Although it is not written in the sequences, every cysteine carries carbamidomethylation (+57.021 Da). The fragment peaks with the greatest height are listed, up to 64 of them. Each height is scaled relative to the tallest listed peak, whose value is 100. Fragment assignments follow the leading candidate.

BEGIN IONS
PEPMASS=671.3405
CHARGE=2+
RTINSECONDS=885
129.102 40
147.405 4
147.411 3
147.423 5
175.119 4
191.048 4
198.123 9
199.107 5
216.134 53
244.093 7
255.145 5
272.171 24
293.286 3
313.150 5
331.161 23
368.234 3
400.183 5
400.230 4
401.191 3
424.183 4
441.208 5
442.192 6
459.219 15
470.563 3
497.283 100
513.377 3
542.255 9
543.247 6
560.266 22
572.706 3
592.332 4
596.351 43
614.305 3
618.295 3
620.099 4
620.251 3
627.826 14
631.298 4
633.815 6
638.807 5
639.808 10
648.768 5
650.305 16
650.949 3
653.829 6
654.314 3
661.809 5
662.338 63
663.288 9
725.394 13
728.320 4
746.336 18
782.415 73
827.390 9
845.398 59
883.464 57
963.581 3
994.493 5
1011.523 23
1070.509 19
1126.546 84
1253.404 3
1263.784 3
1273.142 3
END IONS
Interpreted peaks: 175.119 is y1 +R; 272.171 is y2 +P; 400.230 is y3 +Q; 497.283 is y4 +P; 596.351 is y5 +V; 725.394 is y6 +E; 782.415 is y7 +G; 883.464 is y8 +T; 1011.523 is y9 +Q; 1126.546 is y10 +D; 627.826 is y11 2+ +K; 216.134 is b2 +SK; 331.161 is b3 +D; 459.219 is b4 +Q; 560.266 is b5 +T; 746.336 is b7 +GE; 845.398 is b8 +V; 1070.509 is b10 +PQ; 255.145 is y2-NH3; 994.493 is y9-NH3; 198.123 is b2-H2O; 199.107 is b2-NH3; 313.150 is b3-H2O; 441.208 is b4-H2O; 442.192 is b4-NH3; 542.255 is b5-H2O; 728.320 is b7-H2O; 827.390 is b8-H2O; 662.338 is precursor-H2O 2+; 244.093 is DQ internal
Sequence: SKDQTGEVPQPR, 99%
Mods: none | Chemical formula: C55H92N18O21 | Intensity explained: 80% | Cleavages seen: 11 of 11 | Observed mass: 1340.666 Da | Order not fixed by the main ion series: none

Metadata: Conditions of this sample: run type: standard. Fragmentation type: HCD. The sample consists of synthetic peptides.